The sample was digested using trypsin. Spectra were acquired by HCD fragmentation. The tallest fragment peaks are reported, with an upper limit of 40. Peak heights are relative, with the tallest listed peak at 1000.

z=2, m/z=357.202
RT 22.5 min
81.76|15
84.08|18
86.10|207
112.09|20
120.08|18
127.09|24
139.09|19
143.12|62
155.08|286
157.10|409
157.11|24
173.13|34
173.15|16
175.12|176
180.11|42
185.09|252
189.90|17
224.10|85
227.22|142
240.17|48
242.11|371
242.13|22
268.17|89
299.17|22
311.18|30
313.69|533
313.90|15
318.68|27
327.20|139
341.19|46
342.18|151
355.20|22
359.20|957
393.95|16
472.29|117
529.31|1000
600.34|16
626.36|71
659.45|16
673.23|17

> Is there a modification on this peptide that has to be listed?
No, nothing to report.

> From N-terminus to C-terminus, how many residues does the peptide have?
7 residues in total.

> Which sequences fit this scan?
1) SPGIPSR (prob. 0.98)

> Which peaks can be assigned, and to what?
- y5+, 529.31
- y3+, 359.20
- y6++, 313.69
- a2+, 157.10
- b3+, 242.11
- internal PG, 155.08
- b2+, 185.09
- immonium L/I, 86.10
- y1+, 175.12
- y3-NH3+, 342.18
- a4+, 327.20
- y4+, 472.29
- internal PGI, 268.17
- b3-H2O+, 224.10
- y6+, 626.36
- y3-H2O+, 341.19
- internal PG-CO, 127.09
- b4+, 355.20
- immonium R-NH3, 112.09

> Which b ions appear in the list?
b2, b3 and b4.

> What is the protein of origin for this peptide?
Polypyrimidine tract-binding protein 1 (ptbp1a, Q503D3), residues 68 to 74.

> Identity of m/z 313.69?
For m/z 313.69, the assignment is y6++: the last 6 residues (PGIPSR), charge 2+.

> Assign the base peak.
The signal at m/z 529.31 corresponds to y5+, namely the last 5 residues (GIPSR), charge 1+.